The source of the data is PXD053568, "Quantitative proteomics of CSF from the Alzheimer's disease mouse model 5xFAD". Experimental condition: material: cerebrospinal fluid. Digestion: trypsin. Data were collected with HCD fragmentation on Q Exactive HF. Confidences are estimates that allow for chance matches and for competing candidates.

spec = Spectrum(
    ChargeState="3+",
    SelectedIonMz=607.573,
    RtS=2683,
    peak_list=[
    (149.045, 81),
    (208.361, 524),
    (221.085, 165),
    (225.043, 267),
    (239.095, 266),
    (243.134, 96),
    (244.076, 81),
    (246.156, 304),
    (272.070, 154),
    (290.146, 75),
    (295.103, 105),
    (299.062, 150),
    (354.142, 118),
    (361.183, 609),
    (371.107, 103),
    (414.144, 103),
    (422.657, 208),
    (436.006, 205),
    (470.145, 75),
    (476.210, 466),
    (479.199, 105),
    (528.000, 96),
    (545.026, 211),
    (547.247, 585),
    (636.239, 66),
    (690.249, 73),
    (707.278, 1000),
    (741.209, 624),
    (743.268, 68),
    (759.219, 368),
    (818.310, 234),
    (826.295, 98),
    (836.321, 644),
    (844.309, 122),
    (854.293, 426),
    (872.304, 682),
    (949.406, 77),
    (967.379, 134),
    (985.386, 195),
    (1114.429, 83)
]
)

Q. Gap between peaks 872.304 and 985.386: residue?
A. Delta = 113.082; match: leucine or isoleucine (L/I) (residue mass 113.084).

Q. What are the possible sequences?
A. EC(cam)C(cam)HGDLLEC(cam)ADDRA [almost certain]

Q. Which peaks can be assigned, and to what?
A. 243.134 -> internal-LE | 246.156 -> y2 | 272.070 -> b2-H2O | 354.142 -> y6(2+) | 361.183 -> y3 | 371.107 -> b6-H2O(2+) | 470.145 -> internal-C(cam)HGD | 476.210 -> y4 | 547.247 -> y5 | 690.249 -> y6-NH3 | 707.278 -> y6 | 741.209 -> b6-H2O | 759.219 -> b6 | 818.310 -> y7-H2O | 836.321 -> y7 | 844.309 -> a7 | 854.293 -> b7-H2O | 872.304 -> b7 | 949.406 -> y8 | 967.379 -> b8-H2O | 985.386 -> b8 | 1114.429 -> b9